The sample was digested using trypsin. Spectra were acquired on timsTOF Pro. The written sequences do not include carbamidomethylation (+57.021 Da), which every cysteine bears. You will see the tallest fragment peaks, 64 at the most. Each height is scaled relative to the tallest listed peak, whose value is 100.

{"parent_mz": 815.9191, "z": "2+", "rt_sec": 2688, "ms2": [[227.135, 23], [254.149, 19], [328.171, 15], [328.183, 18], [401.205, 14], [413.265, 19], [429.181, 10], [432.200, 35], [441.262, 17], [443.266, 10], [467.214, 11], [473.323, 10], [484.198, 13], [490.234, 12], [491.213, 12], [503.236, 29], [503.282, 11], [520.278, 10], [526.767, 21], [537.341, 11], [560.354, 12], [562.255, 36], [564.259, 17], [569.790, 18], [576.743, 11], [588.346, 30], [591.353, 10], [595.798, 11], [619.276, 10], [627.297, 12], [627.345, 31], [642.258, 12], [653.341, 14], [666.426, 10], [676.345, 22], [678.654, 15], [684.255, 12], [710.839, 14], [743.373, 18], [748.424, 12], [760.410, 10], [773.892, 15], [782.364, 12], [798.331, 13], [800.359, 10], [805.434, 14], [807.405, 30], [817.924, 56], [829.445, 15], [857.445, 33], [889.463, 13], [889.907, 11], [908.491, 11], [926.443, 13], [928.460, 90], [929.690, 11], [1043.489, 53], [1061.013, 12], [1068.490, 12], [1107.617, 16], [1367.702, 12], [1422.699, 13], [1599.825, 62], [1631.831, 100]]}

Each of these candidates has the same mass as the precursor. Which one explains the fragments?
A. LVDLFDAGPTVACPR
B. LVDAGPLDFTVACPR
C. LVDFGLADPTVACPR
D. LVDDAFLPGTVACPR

The answer is LVDLFDAGPTVACPR, option A. b and y ions matched: 8 for A, 4 for B, 4 for C and 5 for D.

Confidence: very strong
Interpreted peaks: 328.183 (b3+) | 432.200 (y3+) | 441.262 (b4+) | 491.213 (internal DLFD) | 503.236 (y4+) | 588.346 (b5+) | 807.405 (precursor-NH3++) | 857.445 (y8+) | 928.460 (b9+) | 1043.489 (y10+)